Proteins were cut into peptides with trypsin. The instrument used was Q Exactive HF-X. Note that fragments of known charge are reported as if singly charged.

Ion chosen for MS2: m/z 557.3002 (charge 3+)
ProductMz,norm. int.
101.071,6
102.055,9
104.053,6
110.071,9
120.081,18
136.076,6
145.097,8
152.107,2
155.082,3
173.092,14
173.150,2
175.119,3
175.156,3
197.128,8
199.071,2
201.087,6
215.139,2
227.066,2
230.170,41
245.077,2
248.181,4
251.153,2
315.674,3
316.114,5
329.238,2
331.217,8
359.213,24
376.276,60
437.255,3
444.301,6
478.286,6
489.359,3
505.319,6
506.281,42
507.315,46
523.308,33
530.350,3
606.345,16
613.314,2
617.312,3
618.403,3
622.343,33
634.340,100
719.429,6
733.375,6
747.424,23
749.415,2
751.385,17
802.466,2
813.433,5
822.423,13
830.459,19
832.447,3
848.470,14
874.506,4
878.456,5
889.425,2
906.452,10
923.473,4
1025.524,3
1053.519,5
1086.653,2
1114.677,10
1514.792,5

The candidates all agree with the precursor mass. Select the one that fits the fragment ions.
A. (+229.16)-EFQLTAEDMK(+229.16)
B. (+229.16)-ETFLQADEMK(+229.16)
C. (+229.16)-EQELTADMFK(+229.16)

A
Match counts for b and y ions: 11 for A, 6 for B and 3 for C.

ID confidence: 99%
Explained peaks: 376.276 = y1, 507.315 = y2, 622.343 = y3, 751.385 = y4, 822.423 = y5, 923.473 = y6, 359.213 = b1, 506.281 = b2, 634.340 = b3, 747.424 = b4, 848.470 = b5, 733.375 = y4-H2O, 906.452 = y6-NH3, 617.312 = b3-NH3, 830.459 = b5-H2O, 331.217 = a1, 478.286 = a2, 606.345 = a3, 719.429 = a4, 145.097 = int(TA-CO), 155.082 = int(TA-H2O), 173.092 = int(TA), 197.128 = int(LT-H2O), 201.087 = int(AE), 215.139 = int(LT), 227.066 = int(ED-H2O), 245.077 = int(ED), 316.114 = int(AED), 101.071 = imm(Q), 102.055 = imm(E), 104.053 = imm(M), 120.081 = imm(F), 230.170 = cleaved tag